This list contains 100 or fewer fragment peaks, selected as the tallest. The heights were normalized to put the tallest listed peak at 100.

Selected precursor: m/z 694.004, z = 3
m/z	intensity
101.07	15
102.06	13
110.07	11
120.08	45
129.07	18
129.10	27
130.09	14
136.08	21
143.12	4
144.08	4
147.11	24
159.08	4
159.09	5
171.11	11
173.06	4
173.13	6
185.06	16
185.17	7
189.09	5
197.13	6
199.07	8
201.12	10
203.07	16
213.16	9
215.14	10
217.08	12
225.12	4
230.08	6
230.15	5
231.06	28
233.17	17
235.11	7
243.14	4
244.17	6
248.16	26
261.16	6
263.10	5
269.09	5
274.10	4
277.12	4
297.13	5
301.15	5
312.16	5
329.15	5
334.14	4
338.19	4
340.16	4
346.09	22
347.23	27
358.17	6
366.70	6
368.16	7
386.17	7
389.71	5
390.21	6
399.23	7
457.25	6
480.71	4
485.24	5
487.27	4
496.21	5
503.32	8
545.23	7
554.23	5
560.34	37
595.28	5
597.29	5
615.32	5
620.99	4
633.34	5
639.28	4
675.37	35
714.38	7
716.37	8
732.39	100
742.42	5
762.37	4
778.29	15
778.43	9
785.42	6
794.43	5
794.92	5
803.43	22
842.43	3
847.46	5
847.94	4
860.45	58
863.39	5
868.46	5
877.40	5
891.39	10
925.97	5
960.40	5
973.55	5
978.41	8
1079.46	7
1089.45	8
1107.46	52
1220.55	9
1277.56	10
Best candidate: DDDFERISELGAGN[Deamidated]GGVVTK, very high, 99%
Share of listed intensity explained: 71%
Backbone bonds with an ion: 14 of 19
Protein match: Dual specificity mitogen-activated protein kinase kinase 2 (MAP2K2, P36507)
Position in protein: 69-88
Fragment matches:
101.07	GA-28 internal
102.06	imm E
120.08	imm F
129.07	GA internal
129.10	y1-18
130.09	y1-17
143.12	LG-28 internal
147.11	y1
171.11	LG internal
173.06	GN[Deamidated] internal
173.13	IS-28 internal
189.09	SE-28 internal
199.07	SE-18 internal
201.12	IS internal
203.07	a2
215.14	y4-17^2+
217.08	SE internal
225.12	EL-18 internal
230.08	GN[Deamidated]G internal
230.15	y2-18
231.06	b2
235.11	DF-28 internal
243.14	EL internal
248.16	y2
263.10	DF internal
277.12	FE internal
329.15	N[Deamidated]GGV internal
338.19	y7^2+
346.09	b3
347.23	y3
366.70	y8^2+
480.71	b8-18^2+
487.27	y11^2+
503.32	y5
545.23	b9-18^2+
554.23	b9^2+
560.34	y6
639.28	b11^2+
675.37	y7
714.38	y8-18
732.39	y8
785.42	y9-18
803.43	y9
860.45	y10
891.39	b7
960.40	b8-18
978.41	b8
1089.45	b9-18
1107.46	b9
1220.55	b10
1277.56	b11

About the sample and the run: Organism(s): Homo sapiens. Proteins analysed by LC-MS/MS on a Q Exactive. The sample was digested using trypsin. The experiment used HCD for fragmentation.